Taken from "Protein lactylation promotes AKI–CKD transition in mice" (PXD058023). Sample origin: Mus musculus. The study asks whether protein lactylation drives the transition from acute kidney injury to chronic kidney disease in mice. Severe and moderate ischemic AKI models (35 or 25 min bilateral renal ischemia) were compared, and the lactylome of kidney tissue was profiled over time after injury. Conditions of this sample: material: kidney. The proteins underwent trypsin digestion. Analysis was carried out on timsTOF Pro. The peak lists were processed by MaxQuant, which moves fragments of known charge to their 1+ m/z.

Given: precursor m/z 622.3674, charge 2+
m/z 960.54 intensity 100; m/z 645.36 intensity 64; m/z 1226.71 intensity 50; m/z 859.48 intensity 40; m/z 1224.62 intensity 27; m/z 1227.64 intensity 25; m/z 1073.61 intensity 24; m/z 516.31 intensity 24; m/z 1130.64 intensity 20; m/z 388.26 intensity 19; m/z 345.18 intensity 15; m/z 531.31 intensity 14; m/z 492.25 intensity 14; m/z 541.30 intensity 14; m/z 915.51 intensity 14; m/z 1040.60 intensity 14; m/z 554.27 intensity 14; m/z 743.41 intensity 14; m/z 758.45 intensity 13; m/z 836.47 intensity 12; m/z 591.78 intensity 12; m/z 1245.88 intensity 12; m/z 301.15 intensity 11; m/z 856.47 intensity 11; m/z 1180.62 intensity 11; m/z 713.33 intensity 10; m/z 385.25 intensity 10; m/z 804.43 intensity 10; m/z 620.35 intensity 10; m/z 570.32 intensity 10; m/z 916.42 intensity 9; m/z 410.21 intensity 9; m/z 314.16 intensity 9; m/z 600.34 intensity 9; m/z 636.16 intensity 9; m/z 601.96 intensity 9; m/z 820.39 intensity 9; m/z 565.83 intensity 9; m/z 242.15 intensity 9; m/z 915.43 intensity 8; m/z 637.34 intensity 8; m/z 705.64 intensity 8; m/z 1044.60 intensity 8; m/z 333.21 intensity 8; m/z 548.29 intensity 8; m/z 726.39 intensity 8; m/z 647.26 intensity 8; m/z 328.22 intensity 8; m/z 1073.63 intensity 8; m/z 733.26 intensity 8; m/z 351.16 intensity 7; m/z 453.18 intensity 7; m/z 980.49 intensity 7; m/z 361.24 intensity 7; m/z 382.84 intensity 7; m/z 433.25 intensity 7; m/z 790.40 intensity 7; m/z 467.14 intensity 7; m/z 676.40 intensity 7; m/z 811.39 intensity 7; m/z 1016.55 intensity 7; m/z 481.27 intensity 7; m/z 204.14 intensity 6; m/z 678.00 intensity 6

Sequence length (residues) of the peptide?
Length: 11 residues.

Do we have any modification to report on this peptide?
Yes. The peptide carries the following: hydroxyisobutyrylation on K5.

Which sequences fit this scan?
#1 LGITK[+86.0368]EQLAGK (prob. 0.90)

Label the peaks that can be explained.
y2 204.14
internal-LAG 242.15
b4 385.25
y4 388.26
y5 516.31
y10 2+ 565.83
y6 645.36
b7 856.47
y7 859.48
y8 960.54
b9 1040.60
y9 1073.63
y10 1130.64

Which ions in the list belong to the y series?
y2, y4, y5, y6, y7, y8, y9 and y10.